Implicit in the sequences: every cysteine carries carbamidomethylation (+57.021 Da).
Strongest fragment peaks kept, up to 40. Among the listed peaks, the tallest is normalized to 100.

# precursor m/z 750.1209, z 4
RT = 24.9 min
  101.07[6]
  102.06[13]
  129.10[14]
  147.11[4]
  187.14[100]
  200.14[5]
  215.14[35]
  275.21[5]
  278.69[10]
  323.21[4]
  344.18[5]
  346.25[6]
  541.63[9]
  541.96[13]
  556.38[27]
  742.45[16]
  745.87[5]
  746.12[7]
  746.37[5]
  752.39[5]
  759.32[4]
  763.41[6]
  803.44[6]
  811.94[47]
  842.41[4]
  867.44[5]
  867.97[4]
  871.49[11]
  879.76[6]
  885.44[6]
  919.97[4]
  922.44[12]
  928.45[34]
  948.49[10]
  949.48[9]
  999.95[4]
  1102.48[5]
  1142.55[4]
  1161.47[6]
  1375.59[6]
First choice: TLEENKEEEGSEPPKAETQEGEPIAKK, high
Chemical formula: C126H205N33O51
Backbone bonds with an ion: 14 of 26
Annotated peaks:
- Q immonium, 101.07
- E immonium, 102.06
- y1-H2O, 129.10
- y1, 147.11
- a2, 187.14
- internal KA, 200.14
- b2, 215.14
- y2, 275.21
- y5^2, 278.69
- internal PPK, 323.21
- b3, 344.18
- y3, 346.25
- y15^3, 541.63
- y15^3 13C, 541.96
- y5, 556.38
- y7, 742.45
- parent-NH3^4, 745.87
- parent-NH3^4 13C, 746.12
- parent-NH3^4 13C2, 746.37
- y14^2, 763.41
- y15-NH3^2, 803.44
- y15^2, 811.94
- y23^3, 842.41
- y8, 871.49
- y24^3, 885.44
- y17^2, 919.97
- y25^3, 928.45
- y18^2, 948.49
- b18^2, 999.95
- b9, 1102.48
- b12, 1375.59

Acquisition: The biological source of the sample is Homo sapiens. Experimental condition: extract: whole proteome; method: triplex SILAC (light/medium/heavy), basic reversed-phase fractionation, Q Exactive; silac mix: light DMSO, medium lenalidomide 1 uM, heavy lenalidomide 10 uM; fraction: 04. Proteins were cut into peptides with trypsin. The data were collected using HCD fragmentation.